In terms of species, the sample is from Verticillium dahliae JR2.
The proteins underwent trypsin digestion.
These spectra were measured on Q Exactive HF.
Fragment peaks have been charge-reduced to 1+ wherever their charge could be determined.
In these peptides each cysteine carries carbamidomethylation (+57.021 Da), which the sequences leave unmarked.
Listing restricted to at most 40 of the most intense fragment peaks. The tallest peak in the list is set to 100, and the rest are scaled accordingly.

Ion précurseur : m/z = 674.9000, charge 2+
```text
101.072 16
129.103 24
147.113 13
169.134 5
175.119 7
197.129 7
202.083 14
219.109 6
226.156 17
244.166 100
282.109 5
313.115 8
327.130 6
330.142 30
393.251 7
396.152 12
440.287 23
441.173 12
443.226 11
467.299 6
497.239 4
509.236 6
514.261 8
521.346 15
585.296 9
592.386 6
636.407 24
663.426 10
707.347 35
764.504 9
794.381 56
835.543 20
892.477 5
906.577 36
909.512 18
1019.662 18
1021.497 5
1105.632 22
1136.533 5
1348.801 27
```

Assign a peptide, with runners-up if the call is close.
{"SNQLAAKPVPVPK": 0.99}

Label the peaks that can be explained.
imm Q = 101.072, y_1-18 = 129.103, y_1 = 147.113, internal PV-28 = 169.134, internal PV = 197.129, b_2 = 202.083, y_2-18 = 226.156, y_2 = 244.166, b_3-17 = 313.115, b_3 = 330.142, internal PVPV = 393.251, y_4 = 440.287, b_4 = 443.226, b_5-17 = 497.239, b_5 = 514.261, b_6 = 585.296, y_6 = 636.407, y_7 = 764.504, y_8 = 835.543, y_9 = 906.577, b_9 = 909.512, y_10 = 1019.662, b_11 = 1105.632, prec = 1348.801

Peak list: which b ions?
b2, b3, b4, b5, b6, b9 and b11.

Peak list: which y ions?
y1, y2, y4, y6, y7, y8, y9 and y10.